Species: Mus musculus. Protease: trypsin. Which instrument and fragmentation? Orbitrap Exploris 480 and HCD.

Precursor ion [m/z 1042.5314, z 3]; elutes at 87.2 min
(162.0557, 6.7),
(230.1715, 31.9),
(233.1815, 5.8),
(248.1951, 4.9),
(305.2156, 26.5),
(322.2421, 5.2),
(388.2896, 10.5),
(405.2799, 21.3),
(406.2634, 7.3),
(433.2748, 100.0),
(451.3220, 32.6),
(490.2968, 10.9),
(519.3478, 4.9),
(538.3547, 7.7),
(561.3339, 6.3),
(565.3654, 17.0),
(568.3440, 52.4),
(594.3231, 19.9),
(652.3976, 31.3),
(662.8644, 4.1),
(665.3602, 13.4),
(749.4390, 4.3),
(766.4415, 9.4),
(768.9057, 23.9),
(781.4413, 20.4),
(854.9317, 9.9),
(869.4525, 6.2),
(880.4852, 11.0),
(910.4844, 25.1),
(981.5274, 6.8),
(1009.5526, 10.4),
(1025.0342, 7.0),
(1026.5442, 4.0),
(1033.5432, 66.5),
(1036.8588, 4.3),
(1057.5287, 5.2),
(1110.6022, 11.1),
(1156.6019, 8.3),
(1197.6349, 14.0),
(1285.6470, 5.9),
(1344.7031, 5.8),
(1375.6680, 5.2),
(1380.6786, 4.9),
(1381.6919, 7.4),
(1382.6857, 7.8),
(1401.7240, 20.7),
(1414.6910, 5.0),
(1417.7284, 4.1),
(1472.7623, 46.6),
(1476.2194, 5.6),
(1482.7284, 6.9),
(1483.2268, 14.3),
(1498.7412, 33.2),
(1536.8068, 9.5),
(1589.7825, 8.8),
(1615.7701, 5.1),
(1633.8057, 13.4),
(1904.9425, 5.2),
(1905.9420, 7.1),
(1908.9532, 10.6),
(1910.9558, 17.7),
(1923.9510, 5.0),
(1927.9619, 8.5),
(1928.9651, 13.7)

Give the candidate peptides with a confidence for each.
1) [TMTpro]-TLTENYAARPDGDYTSSVNGGNSK[TMTpro] [99%]

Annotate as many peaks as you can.
451.3220 y1, 538.3547 y2, 652.3976 y3, 766.4415 y5, 880.4852 y6, 1417.7284 y11, 1589.7825 y13, 406.2634 b1, 519.3478 b2, 749.4390 b4, 1026.5442 b6, 662.8644 b9²⁺, 1536.8068 b11, 768.9057 b11²⁺, 854.9317 b13²⁺, 1036.8588 precursor-NH3³⁺, 305.2156 cleaved tag

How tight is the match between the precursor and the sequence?
The mass error is +5.3 ppm, as the calculated m/z is 1042.5259.